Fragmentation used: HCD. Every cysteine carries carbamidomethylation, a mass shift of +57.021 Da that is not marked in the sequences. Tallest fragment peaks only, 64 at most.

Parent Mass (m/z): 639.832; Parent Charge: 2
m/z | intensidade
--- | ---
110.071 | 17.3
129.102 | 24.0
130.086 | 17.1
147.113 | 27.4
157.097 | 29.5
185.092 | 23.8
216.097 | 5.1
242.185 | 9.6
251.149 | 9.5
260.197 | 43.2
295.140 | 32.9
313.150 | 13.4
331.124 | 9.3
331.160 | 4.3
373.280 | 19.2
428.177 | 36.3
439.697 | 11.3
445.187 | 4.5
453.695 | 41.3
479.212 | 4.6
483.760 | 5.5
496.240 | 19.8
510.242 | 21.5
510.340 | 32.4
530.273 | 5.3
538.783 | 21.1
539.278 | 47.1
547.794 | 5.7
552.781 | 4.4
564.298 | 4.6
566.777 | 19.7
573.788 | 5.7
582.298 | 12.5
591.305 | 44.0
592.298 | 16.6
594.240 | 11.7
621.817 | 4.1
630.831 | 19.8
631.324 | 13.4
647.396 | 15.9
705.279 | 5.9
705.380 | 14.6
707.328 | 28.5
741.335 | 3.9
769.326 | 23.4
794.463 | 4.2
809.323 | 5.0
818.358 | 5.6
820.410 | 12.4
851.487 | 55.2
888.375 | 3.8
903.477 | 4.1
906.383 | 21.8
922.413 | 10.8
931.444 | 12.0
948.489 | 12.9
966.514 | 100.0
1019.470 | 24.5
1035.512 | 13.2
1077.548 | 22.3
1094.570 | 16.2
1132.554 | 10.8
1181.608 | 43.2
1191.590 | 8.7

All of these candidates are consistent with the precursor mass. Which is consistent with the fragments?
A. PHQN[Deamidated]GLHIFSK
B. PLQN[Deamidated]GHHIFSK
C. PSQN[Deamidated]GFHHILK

C. Count of matched b and y ions: 5 for A, 5 for B and 23 for C.

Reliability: 0.99
Matched peaks: 110.07 [imm. H]; 129.10 [y1-H2O]; 130.09 [y1-NH3]; 147.11 [y1]; 157.10 [a2]; 185.09 [b2]; 216.10 [internal-SQ]; 242.19 [y2-H2O]; 251.15 [internal-HI]; 260.20 [y2]; 295.14 [b3-H2O]; 313.15 [b3]; 331.12 [internal-SQN[Deamidated]]; 373.28 [y3]; 428.18 [b4]; 445.19 [b8-NH3++]; 453.70 [b8++]; 479.21 [internal-GFHH]; 483.76 [y8++]; 510.24 [b9++]; 510.34 [y4]; 539.28 [y9-NH3++]; 547.79 [y9++]; 566.78 [b10++]; 582.30 [y10-H2O++]; 591.31 [y10++]; 630.83 [prec-H2O++]; 631.32 [prec-NH3++]; 647.40 [y5]; 741.34 [a7]; 769.33 [b7]; 794.46 [y6]; 851.49 [y7]; 888.38 [b8-H2O]; 906.38 [b8]; 966.51 [y8]; 1019.47 [b9]; 1077.55 [y9-NH3]; 1094.57 [y9]; 1132.55 [b10]; 1181.61 [y10]